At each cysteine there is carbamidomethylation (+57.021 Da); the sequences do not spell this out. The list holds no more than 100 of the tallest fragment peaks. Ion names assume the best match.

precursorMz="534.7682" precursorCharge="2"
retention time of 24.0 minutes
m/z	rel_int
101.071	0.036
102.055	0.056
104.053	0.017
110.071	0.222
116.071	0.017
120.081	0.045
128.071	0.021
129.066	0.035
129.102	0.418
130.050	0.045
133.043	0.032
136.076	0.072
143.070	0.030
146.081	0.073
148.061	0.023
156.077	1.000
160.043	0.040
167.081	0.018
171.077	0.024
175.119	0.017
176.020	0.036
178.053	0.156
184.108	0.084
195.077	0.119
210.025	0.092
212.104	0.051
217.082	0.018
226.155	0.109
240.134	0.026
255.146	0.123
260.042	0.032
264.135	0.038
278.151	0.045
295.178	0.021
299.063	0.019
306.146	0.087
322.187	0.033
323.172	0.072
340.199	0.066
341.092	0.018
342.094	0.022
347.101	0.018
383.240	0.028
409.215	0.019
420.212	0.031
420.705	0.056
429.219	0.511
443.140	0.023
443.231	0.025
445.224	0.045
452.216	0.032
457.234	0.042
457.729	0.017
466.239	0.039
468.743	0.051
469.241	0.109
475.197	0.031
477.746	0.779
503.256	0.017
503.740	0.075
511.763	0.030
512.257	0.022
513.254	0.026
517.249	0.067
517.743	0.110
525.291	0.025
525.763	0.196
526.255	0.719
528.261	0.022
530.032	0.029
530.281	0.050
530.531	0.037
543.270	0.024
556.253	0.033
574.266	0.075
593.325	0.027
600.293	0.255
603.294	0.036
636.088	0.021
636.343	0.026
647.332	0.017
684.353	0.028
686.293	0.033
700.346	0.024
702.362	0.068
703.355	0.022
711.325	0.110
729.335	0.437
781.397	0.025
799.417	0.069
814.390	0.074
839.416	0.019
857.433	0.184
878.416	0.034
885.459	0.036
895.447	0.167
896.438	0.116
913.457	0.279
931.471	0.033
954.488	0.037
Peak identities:
- 156.077: y(1)
- 255.146: y(2)
- 383.240: y(3)
- 543.270: y(4)
- 600.293: y(5)
- 729.335: y(6)
- 857.433: y(7)
- 429.219: y(7)^2+
- 954.488: y(8)
- 477.746: y(8)^2+
- 212.104: b(2)
- 340.199: b(3)
- 469.241: b(4)
- 686.293: b(6)
- 814.390: b(7)
- 913.457: b(8)
- 457.234: b(8)^2+
- 711.325: y(6)-H2O
- 839.416: y(7)-H2O
- 420.212: y(7)-H2O^2+
- 420.705: y(7)-NH3^2+
- 468.743: y(8)-H2O^2+
- 195.077: b(2)-NH3
- 322.187: b(3)-H2O
- 323.172: b(3)-NH3
- 452.216: b(4)-NH3
- 895.447: b(8)-H2O
- 896.438: b(8)-NH3
- 184.108: a(2)
- 885.459: a(8)
- 525.763: precursor-H2O^2+
- 226.155: int(PK)
- 347.101: int(EGC)
- 445.224: int(GCKV)
- 475.197: int(KEGC)
- 700.346: int(PKEGCK)
- 102.055: Imm-E
- 110.071: Imm-H
- 133.043: Imm-C(cam)
Sequence: NPKEGCKVH
Reliability: high
Molecular formula: C44H73N15O14S | Calculated mass: 1067.5182 Da | Intensity explained: 63% | Cleavages seen: 8 of 8 | Protein: Retinoic acid receptor responder protein 1 (RARRES1, P49788) | Location: 94-102

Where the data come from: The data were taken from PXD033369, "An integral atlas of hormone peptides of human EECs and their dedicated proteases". The material is from Homo sapiens. Experimental condition: genotype: wild type. These are peptides measured without any protease digest. Source instrument: Orbitrap Exploris 480.